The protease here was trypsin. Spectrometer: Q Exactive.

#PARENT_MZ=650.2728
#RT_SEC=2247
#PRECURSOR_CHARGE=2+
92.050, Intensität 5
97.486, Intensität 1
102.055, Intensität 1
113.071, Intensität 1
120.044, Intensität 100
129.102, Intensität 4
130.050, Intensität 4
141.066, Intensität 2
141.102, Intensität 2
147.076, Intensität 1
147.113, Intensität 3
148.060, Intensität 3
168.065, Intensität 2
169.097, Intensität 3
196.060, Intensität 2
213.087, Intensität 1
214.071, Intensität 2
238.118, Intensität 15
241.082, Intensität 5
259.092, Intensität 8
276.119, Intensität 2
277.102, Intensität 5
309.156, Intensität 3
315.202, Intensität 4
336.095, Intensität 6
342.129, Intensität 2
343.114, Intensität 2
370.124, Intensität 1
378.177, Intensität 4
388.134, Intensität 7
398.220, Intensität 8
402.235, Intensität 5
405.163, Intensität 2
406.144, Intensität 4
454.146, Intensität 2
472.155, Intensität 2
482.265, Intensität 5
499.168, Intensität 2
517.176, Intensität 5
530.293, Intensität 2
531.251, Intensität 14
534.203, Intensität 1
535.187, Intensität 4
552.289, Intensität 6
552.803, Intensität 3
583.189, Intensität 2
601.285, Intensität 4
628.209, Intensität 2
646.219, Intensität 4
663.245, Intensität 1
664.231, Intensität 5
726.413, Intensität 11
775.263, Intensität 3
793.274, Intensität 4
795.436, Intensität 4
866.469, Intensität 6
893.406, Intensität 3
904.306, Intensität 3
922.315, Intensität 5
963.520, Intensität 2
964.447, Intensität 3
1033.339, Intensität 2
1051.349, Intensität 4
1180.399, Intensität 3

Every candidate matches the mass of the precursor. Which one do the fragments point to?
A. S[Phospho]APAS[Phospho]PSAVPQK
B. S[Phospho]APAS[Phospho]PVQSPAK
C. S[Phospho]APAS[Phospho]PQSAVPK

Option B. Compare the matched b and y ions: 6 for A, 9 for B and 6 for C.

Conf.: 0.99
Annotation: 238.118 is b3-98 | 531.251 is y10^2 | 726.413 is y7 | 398.220 is y8-98^2 | 866.469 is y9-98 | 336.095 is b3 | 402.235 is y4 | 482.265 is y10-98^2 | 315.202 is y3 | 129.102 is y1-18 | 601.285 is precursor-98^2 | 795.436 is y8-98 | 893.406 is y8 | 147.113 is y1 | 964.447 is y9 | 309.156 is b4-98 | 530.293 is y5 | 963.520 is y10-98 | 141.066 is b2-98